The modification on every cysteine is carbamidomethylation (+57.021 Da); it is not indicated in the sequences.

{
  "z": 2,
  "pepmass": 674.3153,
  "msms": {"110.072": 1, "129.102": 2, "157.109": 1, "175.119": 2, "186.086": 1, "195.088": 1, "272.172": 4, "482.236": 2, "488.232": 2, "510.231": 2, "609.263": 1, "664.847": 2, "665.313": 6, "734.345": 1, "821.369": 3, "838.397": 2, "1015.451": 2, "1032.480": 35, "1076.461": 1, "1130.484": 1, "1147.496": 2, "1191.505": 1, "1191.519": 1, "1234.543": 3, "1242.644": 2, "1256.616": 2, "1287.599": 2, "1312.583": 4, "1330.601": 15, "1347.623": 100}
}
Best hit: LSDGHSCYRPR 0.99
Modifications: only the fixed ones; Molecular formula: C55H86N20O18S; Monoisotopic mass: 1346.6150 Da; Mass error: +0.8 ppm; Matched intensity: 83%; Cleavages seen: 6 of 10; From protein: 40S ribosomal protein S6 (BJF96_g298, A0A366NXJ3); Residues: 77-87; Species: Verticillium dahliae; Cleavage: one end was not made by the enzyme; Order not fixed by the main ion series: S2-D3, S6-R9
Peak identities: 175.12 -> y1 | 272.17 -> y2 | 838.40 -> y6 | 488.23 -> y7++ | 1032.48 -> y8 | 1234.54 -> y10 | 510.23 -> b5 | 1076.46 -> b9 | 157.11 -> y1-H2O | 734.35 -> y5-NH3 | 821.37 -> y6-NH3 | 1015.45 -> y8-NH3 | 1130.48 -> y9-NH3 | 609.26 -> y10-NH3++ | 482.24 -> a5 | 665.31 -> parent-H2O++ | 1347.62 -> parent | 110.07 -> imm H

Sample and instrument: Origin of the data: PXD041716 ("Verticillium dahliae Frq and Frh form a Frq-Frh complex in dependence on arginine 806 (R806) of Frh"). Species: Verticillium dahliae JR2. Sample details: strain: JR2; material: mycelium; medium: simulated xylem medium; time: 2 days; extract: GFP pull-down eluate. For digestion, trypsin was used. Acquisition was done on Q Exactive HF. Charge deconvolution was applied to those fragments whose charge was readable.